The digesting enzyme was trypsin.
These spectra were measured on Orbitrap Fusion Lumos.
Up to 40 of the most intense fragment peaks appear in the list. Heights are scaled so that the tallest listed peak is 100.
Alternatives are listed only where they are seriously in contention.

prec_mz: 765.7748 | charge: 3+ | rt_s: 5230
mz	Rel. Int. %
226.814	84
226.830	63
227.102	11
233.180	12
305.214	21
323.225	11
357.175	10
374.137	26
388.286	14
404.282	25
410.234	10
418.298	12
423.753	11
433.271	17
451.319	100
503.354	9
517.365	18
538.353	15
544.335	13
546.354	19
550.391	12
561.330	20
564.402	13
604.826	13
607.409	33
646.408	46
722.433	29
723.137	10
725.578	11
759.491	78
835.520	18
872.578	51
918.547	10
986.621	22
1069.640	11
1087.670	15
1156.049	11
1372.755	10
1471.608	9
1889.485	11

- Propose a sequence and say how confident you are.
  1. [TMTpro]-VLELINTPEM[Oxidation]LN[Deamidated]GVK[TMTpro], 0.95
2. [TMTpro]-VLELINTP[Oxidation]EMLN[Deamidated]GVK[TMTpro], 0.05
Localization is not certain.

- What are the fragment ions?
  451.32: y1+
550.39: y2+
607.41: y3+
722.43: y4+
835.52: y5+
604.83: y8++
404.28: b1+
517.37: b2+
646.41: b3+
759.49: b4+
872.58: b5+
986.62: b6+
1087.67: b7+
227.10: internal PE
374.14: internal PEM[Oxidation]
305.21: intact tag

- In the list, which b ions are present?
  b1, b2, b3, b4, b5, b6 and b7.